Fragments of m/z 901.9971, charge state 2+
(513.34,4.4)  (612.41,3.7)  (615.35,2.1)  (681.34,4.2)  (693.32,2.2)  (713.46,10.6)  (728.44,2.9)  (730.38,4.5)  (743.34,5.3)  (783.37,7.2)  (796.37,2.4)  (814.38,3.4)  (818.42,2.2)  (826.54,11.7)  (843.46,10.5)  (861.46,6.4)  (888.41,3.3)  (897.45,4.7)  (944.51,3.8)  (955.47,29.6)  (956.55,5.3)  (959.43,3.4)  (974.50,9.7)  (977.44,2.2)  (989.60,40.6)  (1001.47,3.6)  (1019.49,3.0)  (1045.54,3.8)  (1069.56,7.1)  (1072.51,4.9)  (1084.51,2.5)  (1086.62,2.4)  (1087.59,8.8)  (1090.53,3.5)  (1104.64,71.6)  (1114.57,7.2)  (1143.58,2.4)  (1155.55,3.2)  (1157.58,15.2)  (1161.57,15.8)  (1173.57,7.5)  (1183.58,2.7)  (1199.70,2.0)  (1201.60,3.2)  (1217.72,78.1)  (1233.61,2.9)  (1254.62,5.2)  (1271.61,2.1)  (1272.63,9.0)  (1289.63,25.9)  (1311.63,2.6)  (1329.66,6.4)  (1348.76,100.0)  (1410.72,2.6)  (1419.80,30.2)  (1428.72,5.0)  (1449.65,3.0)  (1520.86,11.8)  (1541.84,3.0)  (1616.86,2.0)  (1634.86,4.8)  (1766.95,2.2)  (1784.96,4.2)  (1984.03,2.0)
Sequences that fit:
* APNTAMLDYLTVGVLPK (confidence 99%)
Mods: none | Precursor error: +8.2 ppm | Matched intensity: 62% | Cleavages seen: 9 of 16 | Protein's organism: Clostridioides difficile
Fragment matches:
mz,ion
513.34,y5
612.41,y6
681.34,b7-18
713.46,y7
796.37,b8-18
814.38,b8
826.54,y8
959.43,b9-18
977.44,b9
989.60,y9
1072.51,b10-18
1086.62,y10-18
1090.53,b10
1104.64,y10
1173.57,b11-18
1199.70,y11-18
1217.72,y11
1272.63,b12-18
1329.66,b13-18
1348.76,y12
1419.80,y13
1428.72,b14-18

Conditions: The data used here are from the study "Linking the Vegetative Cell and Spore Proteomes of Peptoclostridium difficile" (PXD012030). The sample was prepared from Clostridioides difficile 630. Conditions of this sample: strain: 630; method: 15N metabolic labelling; ZIC-HILIC fractionation; nanoLC FT-ICR MS/MS. The peptides result from digestion with trypsin.